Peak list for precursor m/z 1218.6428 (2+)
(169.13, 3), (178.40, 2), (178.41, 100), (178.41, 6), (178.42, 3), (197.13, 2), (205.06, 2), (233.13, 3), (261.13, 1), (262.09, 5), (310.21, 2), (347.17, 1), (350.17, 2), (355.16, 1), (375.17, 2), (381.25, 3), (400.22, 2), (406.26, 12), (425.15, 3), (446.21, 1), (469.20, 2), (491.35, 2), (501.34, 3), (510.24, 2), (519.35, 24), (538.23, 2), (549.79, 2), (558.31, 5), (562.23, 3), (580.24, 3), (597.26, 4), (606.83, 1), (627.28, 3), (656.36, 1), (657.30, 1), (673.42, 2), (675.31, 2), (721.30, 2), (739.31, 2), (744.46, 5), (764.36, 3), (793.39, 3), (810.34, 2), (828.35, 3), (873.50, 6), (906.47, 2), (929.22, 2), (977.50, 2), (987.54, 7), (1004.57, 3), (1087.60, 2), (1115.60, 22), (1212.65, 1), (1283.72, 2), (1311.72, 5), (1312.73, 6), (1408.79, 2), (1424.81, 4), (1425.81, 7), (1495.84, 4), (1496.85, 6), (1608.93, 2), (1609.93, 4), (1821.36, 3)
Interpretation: [TMTpro]-TIPGAENQPVIAIGGSYGGM[Oxidation]LA, 99%
PTMs: a TMTpro tag on the N-terminus and oxidation on M20
Elemental formula: C101[13C]7H175N25[15N]2O34S
Monoisotopic mass: 2435.2691 Da
Precursor mass error: +0.8 ppm
Matched intensity: 46%
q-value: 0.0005
Cleavage: one end was not made by the enzyme
Identified fragments:
y3 350.17
y6 627.28
y9 828.35
b1 406.26
b2 519.35
b4 673.42
b5 744.46
b6 873.50
b7 987.54
b8 1115.60
b9 1212.65
b10 1311.72
b11 1424.81
b12 1495.84
b13 1608.93
y5-CH4SO 400.22
y9-CH4SO 764.36
y9-H2O 810.34
b2-H2O 501.34
a2 491.35
a8 1087.60
a10 1283.72
internal GGM[Oxidation] 262.09
internal PVI 310.21
internal PGAE 355.16
internal GGM[Oxidation]L 375.17
internal PVIA 381.25
internal YGGM[Oxidation] 425.15
internal ENQP 469.20
internal PGAENQ 597.26
b10 isotope 1312.73
b12 isotope 1496.85

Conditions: Sample source (organism): Homo sapiens. Peptides were generated by digestion with trypsin. The fragmentation method was HCD, and the measurements were made on Orbitrap Fusion Lumos.